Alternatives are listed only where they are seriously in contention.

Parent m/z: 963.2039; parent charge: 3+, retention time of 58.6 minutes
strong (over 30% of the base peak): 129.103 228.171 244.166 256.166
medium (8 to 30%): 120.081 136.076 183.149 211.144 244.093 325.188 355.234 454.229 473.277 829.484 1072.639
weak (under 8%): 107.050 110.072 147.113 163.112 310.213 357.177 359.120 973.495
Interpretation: [Carbamidomethyl]-VVVLDENFYPLNELIPLVYIKDPK
Estimated confidence: 35%
Alternative assignments: none close
Fragment ions: {"129.103": "a1", "228.171": "a2", "256.166": "b2", "244.166": "y2", "120.081": "imm(F)", "136.076": "imm(Y)", "355.234": "b3", "183.149": "int(PL-CO)", "1072.639": "y9", "211.144": "int(PL)", "454.229": "int(PLNE)", "244.093": "int(EN)", "325.188": "int(PLN)", "473.277": "int(PLVY)", "310.213": "int(PLV)", "359.120": "int(DEN)", "147.113": "y1", "973.495": "b8", "357.177": "int(LNE)"}

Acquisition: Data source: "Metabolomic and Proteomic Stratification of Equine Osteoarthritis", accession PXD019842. The sample originates from Equus caballus. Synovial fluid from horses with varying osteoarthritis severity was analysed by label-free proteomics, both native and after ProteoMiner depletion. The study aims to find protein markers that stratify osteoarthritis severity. Experimental condition: material: synovial fluid; extract: native (no depletion). enzyme=trypsin. Spectra from Q Exactive.